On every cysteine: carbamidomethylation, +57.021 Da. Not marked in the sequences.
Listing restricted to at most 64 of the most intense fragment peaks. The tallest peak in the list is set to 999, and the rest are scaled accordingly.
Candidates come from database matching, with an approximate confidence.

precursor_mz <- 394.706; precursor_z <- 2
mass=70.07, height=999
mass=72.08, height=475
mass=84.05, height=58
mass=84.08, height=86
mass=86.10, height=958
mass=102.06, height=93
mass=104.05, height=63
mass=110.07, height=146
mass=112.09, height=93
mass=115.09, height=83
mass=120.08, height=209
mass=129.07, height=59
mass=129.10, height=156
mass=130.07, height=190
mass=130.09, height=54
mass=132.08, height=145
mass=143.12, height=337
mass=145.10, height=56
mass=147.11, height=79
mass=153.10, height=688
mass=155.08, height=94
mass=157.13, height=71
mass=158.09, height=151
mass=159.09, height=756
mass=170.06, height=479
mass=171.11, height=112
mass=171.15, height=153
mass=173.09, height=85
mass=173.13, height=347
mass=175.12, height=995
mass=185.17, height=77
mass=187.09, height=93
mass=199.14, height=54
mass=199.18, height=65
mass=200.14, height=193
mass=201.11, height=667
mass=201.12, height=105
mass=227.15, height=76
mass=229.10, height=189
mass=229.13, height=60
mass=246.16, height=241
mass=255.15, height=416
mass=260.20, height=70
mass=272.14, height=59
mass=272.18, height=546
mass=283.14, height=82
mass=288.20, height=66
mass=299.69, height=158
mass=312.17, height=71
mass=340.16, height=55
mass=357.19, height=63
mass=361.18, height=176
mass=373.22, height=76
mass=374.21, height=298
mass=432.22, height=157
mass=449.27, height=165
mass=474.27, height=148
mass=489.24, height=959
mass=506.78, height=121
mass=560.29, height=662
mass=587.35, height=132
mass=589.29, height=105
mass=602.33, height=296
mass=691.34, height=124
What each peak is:
ion	m/z
imm. L/I	86.10
imm. R-NH3	112.09
y1-NH3	158.09
imm. W	159.09
y1	175.12
y2-H2O	272.14
a2	272.18
b3	357.19
y3	361.18
y4	432.22
y5	489.24
y6	602.33
Putative peptide: WLGAADR
Chance of being right: 0.99
Modified residues: none
Molecular formula: C35H53N11O10
Calculated monoisotopic mass: 787.3977 Da
Intensity explained: 35%
Cleavages seen: 5 of 6
Observed mass: 787.397 Da

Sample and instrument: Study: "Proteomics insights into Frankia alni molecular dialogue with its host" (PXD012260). The sample comes from Frankia alni ACN14a. Sample details: strain: ACN14a. Digestion was done with trypsin. The mass spectrometer was Q Exactive.